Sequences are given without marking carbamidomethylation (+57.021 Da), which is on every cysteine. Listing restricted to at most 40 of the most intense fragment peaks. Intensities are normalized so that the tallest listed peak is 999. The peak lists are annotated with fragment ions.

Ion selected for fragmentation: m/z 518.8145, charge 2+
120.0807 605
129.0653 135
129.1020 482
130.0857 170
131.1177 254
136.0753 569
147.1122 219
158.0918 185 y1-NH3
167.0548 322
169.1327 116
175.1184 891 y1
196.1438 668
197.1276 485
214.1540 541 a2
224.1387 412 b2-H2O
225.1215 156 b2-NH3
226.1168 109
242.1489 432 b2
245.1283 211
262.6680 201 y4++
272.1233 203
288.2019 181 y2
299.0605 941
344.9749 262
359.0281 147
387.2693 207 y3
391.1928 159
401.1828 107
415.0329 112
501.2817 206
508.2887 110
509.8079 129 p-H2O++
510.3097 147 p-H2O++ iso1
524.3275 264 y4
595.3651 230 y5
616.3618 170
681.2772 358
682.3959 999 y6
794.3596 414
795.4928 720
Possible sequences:
1. QLISAHVLR (99%)
Modifications: none | Error: -4.3 ppm | Share of listed intensity explained: 38% | Bond coverage: 7 of 8 | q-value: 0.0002 | Protein: E3 ubiquitin-protein ligase UBR4 (Ubr4, A2AN08) | Order not shown by the fragments: Q1-L2

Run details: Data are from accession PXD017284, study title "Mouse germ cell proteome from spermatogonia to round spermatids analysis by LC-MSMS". The sample under study is from Mus musculus. Experimental condition: material: male germ cells; fraction: fraction 5. The proteins were cleaved with trypsin. Acquisition details: instrument Q Exactive HF, fragmentation HCD.